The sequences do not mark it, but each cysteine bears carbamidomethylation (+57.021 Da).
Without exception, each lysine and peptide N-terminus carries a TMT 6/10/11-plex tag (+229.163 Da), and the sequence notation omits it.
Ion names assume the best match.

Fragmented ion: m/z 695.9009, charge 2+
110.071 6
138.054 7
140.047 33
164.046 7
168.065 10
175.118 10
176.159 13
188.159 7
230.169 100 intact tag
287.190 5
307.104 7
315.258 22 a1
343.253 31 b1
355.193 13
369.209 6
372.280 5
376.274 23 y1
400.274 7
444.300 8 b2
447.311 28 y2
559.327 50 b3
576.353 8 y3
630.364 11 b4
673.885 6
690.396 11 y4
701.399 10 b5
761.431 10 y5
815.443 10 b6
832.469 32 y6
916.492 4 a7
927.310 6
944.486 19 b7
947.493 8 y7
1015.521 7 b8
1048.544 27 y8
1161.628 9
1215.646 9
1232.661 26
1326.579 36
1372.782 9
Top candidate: ITDAANEAK, 99%
Mods: only the fixed ones
Elemental formula: C54[13C]8H105N13[15N]2O20
Theoretical neutral mass: 1389.7869 Da
Precursor error: +0.2 ppm
Explained intensity: 64%
Protein: Dynein heavy chain 5, axonemal (NEMVEDRAFT_v1g165696, A7S2L5)
Residues the ladder does not order: none

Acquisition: Material from Nematostella vectensis was analysed. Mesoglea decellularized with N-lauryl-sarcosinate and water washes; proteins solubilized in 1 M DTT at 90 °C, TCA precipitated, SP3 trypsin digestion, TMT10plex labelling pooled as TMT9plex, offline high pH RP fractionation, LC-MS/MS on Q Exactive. Conditions of this sample: material: decellularized mesoglea (extracellular matrix). The protease here was trypsin. Instrument: Q Exactive.